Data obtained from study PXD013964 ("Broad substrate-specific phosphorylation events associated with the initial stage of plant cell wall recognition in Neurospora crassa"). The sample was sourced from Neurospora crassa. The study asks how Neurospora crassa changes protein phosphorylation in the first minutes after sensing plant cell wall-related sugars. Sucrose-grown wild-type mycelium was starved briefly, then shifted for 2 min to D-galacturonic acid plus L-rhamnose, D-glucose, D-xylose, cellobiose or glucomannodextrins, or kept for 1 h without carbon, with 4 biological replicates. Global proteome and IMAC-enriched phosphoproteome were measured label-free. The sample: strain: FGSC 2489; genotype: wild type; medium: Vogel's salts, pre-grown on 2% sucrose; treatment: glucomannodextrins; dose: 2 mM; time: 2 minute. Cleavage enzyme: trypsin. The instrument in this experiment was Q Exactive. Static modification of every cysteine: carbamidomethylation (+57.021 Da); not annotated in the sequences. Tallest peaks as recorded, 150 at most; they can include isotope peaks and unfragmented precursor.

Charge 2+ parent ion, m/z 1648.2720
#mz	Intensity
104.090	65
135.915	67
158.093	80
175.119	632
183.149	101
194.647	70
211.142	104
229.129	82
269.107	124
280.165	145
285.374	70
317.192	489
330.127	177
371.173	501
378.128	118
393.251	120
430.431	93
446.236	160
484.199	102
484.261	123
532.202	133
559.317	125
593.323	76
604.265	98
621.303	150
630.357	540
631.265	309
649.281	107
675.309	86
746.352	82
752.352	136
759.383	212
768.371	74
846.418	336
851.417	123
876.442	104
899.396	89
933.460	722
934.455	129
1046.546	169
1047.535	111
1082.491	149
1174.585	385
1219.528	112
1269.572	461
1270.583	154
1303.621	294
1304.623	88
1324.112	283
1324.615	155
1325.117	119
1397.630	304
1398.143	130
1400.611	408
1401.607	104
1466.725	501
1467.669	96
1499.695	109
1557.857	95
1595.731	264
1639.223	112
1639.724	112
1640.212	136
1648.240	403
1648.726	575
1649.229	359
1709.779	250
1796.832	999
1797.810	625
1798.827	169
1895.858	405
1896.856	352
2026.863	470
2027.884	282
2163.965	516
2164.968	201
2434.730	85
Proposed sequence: ATVDDFPLCIHMVSNEYEQLSSEALEAAR (confidence 0.99)
Monoisotopic mass: 3294.5173 Da
Precursor error: +3.7 ppm
Explained intensity: 71%
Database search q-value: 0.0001
Protein match: 60S ribosomal protein L10 (NCU08964, Q7S7F0)
Residues: 41-69
Taxon: Neurospora crassa
Precursor neutral mass: 3294.529 Da
Order not shown by the fragments: A1-D5, P7-I10
Labelled peaks:
158.093	y1-NH3
175.119	y1
183.149	internal PL-CO
211.142	internal PL
229.129	y2-NH3
269.107	internal HM
317.192	y3
330.127	internal VDD
371.173	internal PLC
378.128	internal DDF
446.236	y4
484.199	b5-H2O
559.317	y5
630.357	y6
631.265	b6-H2O
649.281	b6
752.352	internal PLCIHM
759.383	y7
846.418	y8
933.460	y9
934.455	y9 M+1
1046.546	y10
1082.491	y19++
1174.585	y11
1269.572	b11
1270.583	b11 M+1
1303.621	y12
1304.623	y12 M+1
1324.112	y23++
1324.615	y23++ M+1
1325.117	y23++ M+2
1397.630	y24++
1398.143	y24++ M+1
1400.611	b12
1401.607	b12 M+1
1466.725	y13
1499.695	b13
1595.731	y14
1639.223	p-H2O++
1639.724	p-H2O++ M+1
1640.212	p-H2O++ M+2
1709.779	y15
1796.832	y16
1895.858	y17
1896.856	y17 M+1
2163.965	y19
2164.968	y19 M+1